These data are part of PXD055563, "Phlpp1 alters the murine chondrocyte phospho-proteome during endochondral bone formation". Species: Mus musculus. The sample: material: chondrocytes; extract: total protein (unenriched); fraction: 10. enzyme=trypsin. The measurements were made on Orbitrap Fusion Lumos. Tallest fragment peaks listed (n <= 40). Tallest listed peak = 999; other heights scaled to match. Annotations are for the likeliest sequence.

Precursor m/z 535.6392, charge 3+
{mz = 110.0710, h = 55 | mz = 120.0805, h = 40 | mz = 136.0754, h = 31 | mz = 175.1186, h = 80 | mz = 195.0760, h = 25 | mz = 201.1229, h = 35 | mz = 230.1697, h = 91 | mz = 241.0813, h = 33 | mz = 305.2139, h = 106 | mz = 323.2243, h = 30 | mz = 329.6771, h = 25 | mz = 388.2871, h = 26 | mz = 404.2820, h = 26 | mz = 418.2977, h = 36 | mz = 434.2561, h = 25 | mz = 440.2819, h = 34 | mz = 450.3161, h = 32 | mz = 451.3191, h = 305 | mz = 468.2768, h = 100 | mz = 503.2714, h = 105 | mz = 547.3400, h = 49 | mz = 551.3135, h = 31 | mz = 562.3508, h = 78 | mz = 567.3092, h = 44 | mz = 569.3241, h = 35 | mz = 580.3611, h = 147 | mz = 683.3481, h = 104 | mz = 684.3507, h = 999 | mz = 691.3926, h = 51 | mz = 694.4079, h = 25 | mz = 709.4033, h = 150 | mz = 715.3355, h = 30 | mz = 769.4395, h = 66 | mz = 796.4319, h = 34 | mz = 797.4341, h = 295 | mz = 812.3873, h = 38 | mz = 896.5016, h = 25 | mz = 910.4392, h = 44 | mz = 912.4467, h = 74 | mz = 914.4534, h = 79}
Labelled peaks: imm(Y) at 136.0754, tag ion at 305.2139, a1 at 440.2819, y1 at 451.3191, b1 at 468.2768, b2-18 at 551.3135, y2-18 at 562.3508, b2 at 569.3241, y2 at 580.3611, b3 at 684.3507, y3-18 at 691.3926, y3 at 709.4033, a4 at 769.4395, b4 at 797.4341, b5 at 896.5016
Peptide: [+304.2071]-YTDLVEEK[+304.2071] 99%
Mods: a TMTpro tag on the N-terminus and a TMTpro tag on K8; Elemental formula: C60[13C]14H119N11[15N]4O23; Calculated monoisotopic mass: 1603.8954 Da; Precursor error: +0.2 ppm; Share of listed intensity explained: 67%; Cleavages seen: 7 of 7; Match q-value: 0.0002; Source protein: Calpain-6 (Capn6, O35646); Residues: 204-211; Taxon: Mus musculus; Stretches of unproven order: none